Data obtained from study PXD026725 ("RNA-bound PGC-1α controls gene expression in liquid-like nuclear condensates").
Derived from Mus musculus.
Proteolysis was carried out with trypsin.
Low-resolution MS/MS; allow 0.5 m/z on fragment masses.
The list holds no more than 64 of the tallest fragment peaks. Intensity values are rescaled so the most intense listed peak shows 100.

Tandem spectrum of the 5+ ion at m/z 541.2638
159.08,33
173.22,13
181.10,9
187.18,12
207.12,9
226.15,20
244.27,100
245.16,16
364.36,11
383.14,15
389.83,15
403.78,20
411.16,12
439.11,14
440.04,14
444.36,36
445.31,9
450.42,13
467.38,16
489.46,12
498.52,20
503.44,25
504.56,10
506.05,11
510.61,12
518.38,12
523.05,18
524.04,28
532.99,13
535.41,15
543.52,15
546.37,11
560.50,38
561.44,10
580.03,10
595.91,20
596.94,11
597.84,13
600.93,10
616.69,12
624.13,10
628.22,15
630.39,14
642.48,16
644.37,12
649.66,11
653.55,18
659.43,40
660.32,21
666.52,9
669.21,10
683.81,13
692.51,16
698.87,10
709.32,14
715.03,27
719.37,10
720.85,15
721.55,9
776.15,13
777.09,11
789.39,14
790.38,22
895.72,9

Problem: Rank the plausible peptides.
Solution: SVSHGSNHAQNAEEQRNEPSVSIPK (prob. 99%)

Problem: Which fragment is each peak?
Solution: 159.08 a2, 187.18 b2, 244.27 y2, 403.78 b8^2+, 411.16 b4, 444.36 y4, 445.31 y4 iso1, 503.44 b10^2+, 543.52 y5, 560.50 b11^2+, 595.91 b12^2+, 630.39 y6, 659.43 b18^3+, 692.51 y12^2+

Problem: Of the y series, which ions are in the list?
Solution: y2, y4, y5, y6 and y12.

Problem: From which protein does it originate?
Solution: Protein PRRC2C (Prrc2c, Q3TLH4), residues 899 to 923.

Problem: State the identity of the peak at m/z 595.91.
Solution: The ion b12^2+ accounts for m/z 595.91: the first 12 residues (SVSHGSNHAQNA), charge 2+.